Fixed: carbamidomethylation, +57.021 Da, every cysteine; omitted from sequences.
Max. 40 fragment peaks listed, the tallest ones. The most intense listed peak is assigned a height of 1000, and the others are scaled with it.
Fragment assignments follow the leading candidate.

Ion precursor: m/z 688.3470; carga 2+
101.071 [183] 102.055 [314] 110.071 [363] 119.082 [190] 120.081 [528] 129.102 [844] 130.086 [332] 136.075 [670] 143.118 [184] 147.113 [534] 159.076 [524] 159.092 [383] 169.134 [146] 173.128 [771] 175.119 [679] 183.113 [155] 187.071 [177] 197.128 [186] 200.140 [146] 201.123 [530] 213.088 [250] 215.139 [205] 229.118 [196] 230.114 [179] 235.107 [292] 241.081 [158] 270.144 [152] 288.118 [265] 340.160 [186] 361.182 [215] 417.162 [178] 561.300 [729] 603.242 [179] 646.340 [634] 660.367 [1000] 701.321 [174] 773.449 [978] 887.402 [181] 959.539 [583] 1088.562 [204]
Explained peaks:
102.055 → imm E
159.076 → b2+
159.092 → imm W
173.128 → internal VT-CO
175.119 → y1+
183.113 → internal VT-H2O
187.071 → internal GE
201.123 → internal VT
288.118 → b3+
361.182 → y3+
417.162 → b4+
561.300 → y5+
603.242 → b5+
660.367 → y6+
773.449 → y7+
959.539 → y8+
1088.562 → y9+
Rank 1: TGEEWLVTVADR
Probability: 0.99
Intensity explained: 53%; Bond coverage: 8 of 11; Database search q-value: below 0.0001; Protein match: Major vault protein (mvp, Q6P3L0); Taxon: Danio rerio

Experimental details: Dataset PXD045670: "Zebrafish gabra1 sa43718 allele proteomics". The sample material stems from Danio rerio. Peptides were produced with trypsin as the protease. Acquisition instrument: Q Exactive.